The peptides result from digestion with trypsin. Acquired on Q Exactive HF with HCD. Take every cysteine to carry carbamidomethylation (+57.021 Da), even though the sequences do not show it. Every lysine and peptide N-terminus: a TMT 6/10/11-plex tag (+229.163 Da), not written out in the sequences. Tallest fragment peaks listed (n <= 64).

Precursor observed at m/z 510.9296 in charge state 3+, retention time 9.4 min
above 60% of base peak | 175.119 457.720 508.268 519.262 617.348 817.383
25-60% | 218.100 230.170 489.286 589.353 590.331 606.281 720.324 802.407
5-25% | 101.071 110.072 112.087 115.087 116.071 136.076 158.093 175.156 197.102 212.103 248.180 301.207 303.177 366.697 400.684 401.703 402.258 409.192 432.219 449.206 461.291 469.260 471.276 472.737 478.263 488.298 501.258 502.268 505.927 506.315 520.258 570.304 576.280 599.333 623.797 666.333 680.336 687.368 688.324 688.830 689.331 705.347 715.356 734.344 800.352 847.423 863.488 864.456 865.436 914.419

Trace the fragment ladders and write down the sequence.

The 3+ precursor ion, m/z 510.9296, has neutral mass 1529.767 Da.

y series from the C-terminal end, starting value H2O + H+ (19.018):
y1 175.119: +156.101 = R
y ion 303.177: +128.058 = a gap, perhaps Q, or A + G
y ion 432.219: +129.042 = E
y ion 519.262: +87.043 = S
y ion 606.281: +87.019 = S
y ion 720.324: +114.043 = N
y ion 817.383: +97.059 = P
y ion 914.419: +97.036 = P
End of the y ladder to MH+: 616.36 = a gap that this step does not resolve

b series | from N-terminus | start H+ (1.007):
b1 301.207: +300.200 = A with the terminal +229.16
b2 402.258: +101.051 = T
b3 489.286: +87.028 = S
b4 617.348: +128.062 = Q

That gives ATSQPPNSSE[128.058 Da]R; these steps do not settle the rest.

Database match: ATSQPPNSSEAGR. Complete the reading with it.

- AG: calculated 128.059, observed 128.058
Whole peptide: calculated 1529.764 Da, measured 1529.767.

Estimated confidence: 0.99
Identified fragments: {"immonium Q": 101.071, "immonium R-NH3": 112.087, "y1-NH3": 158.093, "y1": 175.119, "int. PN": 212.103, "intact tag": 230.170, "b1": 301.207, "y3": 303.177, "y8-NH3++": 400.684, "b2": 402.258, "y8++": 409.192, "y4": 432.219, "y9-NH3++": 449.206, "y9++": 457.720, "a3": 461.291, "b3-H2O": 471.276, "b3": 489.286, "y5": 519.262, "a4": 589.353, "b4-H2O": 599.333, "y6": 606.281, "b4": 617.348, "y7": 720.324, "y8-NH3": 800.352, "y8": 817.383, "y9": 914.419}